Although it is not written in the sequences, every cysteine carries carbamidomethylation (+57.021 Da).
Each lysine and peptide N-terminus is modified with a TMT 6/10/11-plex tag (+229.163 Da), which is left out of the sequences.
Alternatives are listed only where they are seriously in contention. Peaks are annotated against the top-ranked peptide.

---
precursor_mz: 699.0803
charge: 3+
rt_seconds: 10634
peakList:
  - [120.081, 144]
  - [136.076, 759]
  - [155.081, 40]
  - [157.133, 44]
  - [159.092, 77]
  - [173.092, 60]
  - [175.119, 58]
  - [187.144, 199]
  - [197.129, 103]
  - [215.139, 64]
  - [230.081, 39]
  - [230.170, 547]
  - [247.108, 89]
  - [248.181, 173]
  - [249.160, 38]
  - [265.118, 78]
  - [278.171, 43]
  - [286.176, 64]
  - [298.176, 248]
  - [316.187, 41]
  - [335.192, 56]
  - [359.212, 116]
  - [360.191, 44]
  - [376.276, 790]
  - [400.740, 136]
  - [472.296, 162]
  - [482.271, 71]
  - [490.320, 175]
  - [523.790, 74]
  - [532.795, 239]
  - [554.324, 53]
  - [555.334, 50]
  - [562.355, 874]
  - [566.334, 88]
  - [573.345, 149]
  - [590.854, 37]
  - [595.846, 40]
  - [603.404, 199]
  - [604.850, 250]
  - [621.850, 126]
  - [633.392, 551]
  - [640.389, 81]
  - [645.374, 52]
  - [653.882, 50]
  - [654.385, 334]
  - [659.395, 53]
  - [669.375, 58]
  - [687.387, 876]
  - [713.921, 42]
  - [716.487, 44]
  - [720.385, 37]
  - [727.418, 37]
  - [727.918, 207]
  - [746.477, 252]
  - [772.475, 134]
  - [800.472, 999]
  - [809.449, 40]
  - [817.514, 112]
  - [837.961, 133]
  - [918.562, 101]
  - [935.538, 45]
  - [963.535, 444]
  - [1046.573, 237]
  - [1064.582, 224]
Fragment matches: imm(Y) (136.076); int TA-H2O (155.081); imm(W) (159.092); int TA (173.092); int IT-CO (187.144); int IT-H2O (197.129); int IT (215.139); intact tag (230.170); int YT-H2O (247.108); int YT (265.118); int ITA (286.176); int TIT-H2O (298.176); int TIT (316.187); b(1) (359.212); y(1) (376.276); b(2) (472.296); b(3)-H2O (555.334); y(2) (562.355); b(3) (573.345); y(3) (633.392); a(4) (659.395); b(4)-H2O (669.375); b(4) (687.387); y(4) (746.477); a(5) (772.475); b(5) (800.472); y(5) (817.514); y(6) (918.562); a(6) (935.538); b(6) (963.535); b(7)-H2O (1046.573); b(7) (1064.582)
Best hit: EITNLYTITALAWK
Est. probability: 99%
Calculated monoisotopic mass: 2094.2131 Da | Backbone bonds with an ion: 13 of 13 | Protein: Intraflagellar transport protein 172 homolog (IFT172, Q9UG01) | Species: Homo sapiens | Order not shown by the fragments: none

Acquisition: The sample comes from Homo sapiens. Sample details: material: lung tissue; clinical group: never-smoker lung adenocarcinoma without EGFR or ALK alteration; extract: tryptic peptides, high-pH reversed-phase fraction, global proteome; fraction: 1. Enzyme used for proteolysis: trypsin. Mass spectrometer: Q Exactive. Fragmentation method: HCD.